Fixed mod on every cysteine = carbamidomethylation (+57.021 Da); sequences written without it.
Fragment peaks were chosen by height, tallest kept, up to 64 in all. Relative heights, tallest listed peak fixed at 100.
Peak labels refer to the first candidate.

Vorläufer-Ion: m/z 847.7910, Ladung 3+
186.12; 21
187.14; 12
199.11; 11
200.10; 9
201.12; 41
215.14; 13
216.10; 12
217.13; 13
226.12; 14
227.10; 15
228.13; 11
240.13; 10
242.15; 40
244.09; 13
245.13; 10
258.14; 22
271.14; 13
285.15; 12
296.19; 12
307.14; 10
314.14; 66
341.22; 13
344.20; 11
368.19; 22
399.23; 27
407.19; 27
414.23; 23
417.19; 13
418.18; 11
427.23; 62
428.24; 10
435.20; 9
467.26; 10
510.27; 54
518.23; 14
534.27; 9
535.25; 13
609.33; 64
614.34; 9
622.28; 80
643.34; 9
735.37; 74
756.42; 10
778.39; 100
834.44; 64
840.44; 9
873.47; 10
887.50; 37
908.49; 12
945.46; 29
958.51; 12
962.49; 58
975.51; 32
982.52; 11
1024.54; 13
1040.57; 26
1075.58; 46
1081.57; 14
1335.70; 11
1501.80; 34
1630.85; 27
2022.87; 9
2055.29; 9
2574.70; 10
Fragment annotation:
- 407.19: y3
- 535.25: y4
- 622.28: y5
- 735.37: y6
- 368.19: y6^2+
- 834.44: y7
- 962.49: y8
- 1075.58: y9
- 1501.80: y13
- 1630.85: y14
- 908.49: y16^2+
- 200.10: b2
- 314.14: b3
- 427.23: b4
- 1040.57: b10
- 258.14: y2-H2O
- 518.23: y4-NH3
- 945.46: y8-NH3
- 510.27: b5-H2O
- 609.33: b6-H2O
- 1335.70: b13-H2O
- 399.23: a4
- 186.12: GK internal
- 187.14: LT-CO internal
- 199.11: EP-CO internal
- 201.12: TV internal
- 215.14: LT internal
- 216.10: SQ internal
- 227.10: EP internal
- 228.13: NL internal
- 242.15: LQ internal
- 285.15: GNL internal
- 341.22: LQV internal
- 414.23: VGKE internal
Match: [+43.0058]-VGNLTVVGKEPESILQVLSQMEK (almost certain, 99%)
Modified residues: carbamylation on the N-terminus; Calculated monoisotopic mass: 2540.3520 Da; Intensity explained: 70%; Organism: Homo sapiens; Measured neutral mass: 2540.351 Da; Stretches of unproven order: V1-G2, T5-V7, G8-K9, P11-I14, M21-K23

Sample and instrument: Derived from Homo sapiens. The proteins were cleaved with trypsin. Fragmentation: HCD.